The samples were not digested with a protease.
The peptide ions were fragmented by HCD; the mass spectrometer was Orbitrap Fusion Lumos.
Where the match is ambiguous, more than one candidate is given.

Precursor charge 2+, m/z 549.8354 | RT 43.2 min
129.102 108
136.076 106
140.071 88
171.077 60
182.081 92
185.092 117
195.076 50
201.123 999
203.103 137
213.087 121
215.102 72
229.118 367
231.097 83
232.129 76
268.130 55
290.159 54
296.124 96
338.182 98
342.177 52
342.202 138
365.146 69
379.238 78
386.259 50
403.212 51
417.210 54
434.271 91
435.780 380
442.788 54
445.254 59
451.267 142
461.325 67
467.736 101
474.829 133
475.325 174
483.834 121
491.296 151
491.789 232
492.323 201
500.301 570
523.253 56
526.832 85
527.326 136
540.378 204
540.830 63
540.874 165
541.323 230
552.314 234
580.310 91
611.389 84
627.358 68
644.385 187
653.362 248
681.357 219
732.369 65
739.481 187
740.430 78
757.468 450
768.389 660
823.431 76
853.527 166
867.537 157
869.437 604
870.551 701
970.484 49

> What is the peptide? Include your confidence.
#1 DILLRKQNV (secure)

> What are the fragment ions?
232.13 [y2] | 644.39 [y5] | 757.47 [y6] | 379.24 [y6(2+)] | 870.55 [y7] | 435.78 [y7(2+)] | 492.32 [y8(2+)] | 229.12 [b2] | 342.20 [b3] | 611.39 [b5] | 739.48 [b6] | 867.54 [b7] | 434.27 [b7(2+)] | 491.30 [b8(2+)] | 215.10 [y2-NH3] | 342.18 [y3-H2O] | 627.36 [y5-NH3] | 853.53 [y7-NH3] | 201.12 [a2] | 540.83 [p-H2O(2+)] | 541.32 [p-NH3(2+)]

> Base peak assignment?
m/z 201.123 is due to a2, that is, the first 2 residues (DI), charge 1+, minus CO.

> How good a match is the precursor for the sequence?
Error in ppm: +0.5 (calculated m/z 549.8351).

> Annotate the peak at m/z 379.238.
The peak at m/z 379.238 is y6(2+): the last 6 residues (LRKQNV), charge 2+.

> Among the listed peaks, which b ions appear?
b2, b3, b5, b6, b7 and b8.